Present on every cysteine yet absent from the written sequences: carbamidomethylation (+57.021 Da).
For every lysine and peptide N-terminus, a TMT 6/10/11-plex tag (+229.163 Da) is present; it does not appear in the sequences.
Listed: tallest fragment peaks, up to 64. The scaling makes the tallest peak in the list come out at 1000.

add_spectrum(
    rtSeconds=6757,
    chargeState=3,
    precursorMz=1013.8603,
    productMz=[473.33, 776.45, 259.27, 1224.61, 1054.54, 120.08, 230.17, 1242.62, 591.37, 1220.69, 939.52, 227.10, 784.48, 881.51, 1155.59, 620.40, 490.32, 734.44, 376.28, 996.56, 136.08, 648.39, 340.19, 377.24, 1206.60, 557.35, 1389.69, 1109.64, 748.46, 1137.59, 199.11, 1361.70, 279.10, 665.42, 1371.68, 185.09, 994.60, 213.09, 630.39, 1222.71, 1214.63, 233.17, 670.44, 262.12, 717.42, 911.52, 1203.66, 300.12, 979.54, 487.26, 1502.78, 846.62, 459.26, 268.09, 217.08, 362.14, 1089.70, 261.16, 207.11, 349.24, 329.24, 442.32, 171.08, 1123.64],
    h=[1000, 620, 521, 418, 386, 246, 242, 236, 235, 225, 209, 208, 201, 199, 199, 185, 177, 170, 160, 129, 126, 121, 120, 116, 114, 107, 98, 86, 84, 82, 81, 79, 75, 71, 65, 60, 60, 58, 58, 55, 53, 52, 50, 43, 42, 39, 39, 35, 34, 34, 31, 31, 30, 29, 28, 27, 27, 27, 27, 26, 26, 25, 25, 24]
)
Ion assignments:
y1: 376.28
y2: 473.33
y3: 620.40
y4: 734.44
y5: 881.51
y6: 994.60
y7: 1123.64
y8: 1220.69
b1: 377.24
b2: 490.32
b3: 591.37
b4: 648.39
b5: 776.45
b6: 939.52
b7: 1054.54
b8: 1155.59
b9: 1242.62
b10: 1389.69
b11: 1502.78
y4-NH3: 717.42
y8-NH3: 1203.66
b4-H2O: 630.39
b8-H2O: 1137.59
b9-H2O: 1224.61
b10-H2O: 1371.68
a1: 349.24
a5: 748.46
a6: 911.52
a9: 1214.63
a10: 1361.70
internal-TP: 199.11
internal-DT: 217.08
internal-PE: 227.10
internal-FI-CO: 233.17
internal-FI: 261.16
internal-FN: 262.12
internal-YD: 279.10
internal-PEL: 340.19
internal-PELF: 487.26
imm. F: 120.08
imm. Y: 136.08
cleaved tag: 230.17
ID: FLTGQYDTSFIDTTPELFNFPK (firm, 99%)
Chemical formula: C138[13C]8H213N27[15N]2O41
Calculated monoisotopic mass: 3038.5683 Da
Error: -3.0 ppm
Cleavages seen: 19 of 21
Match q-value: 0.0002
Source protein: Pyruvate carboxylase (pyc, Q9KWU4)
Precursor neutral mass: 3038.559 Da

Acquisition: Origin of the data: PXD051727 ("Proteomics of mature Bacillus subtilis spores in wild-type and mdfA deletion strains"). Organism(s): Bacillus subtilis PY79. The peptides result from digestion with trypsin. Mass spectrometer: Orbitrap Fusion.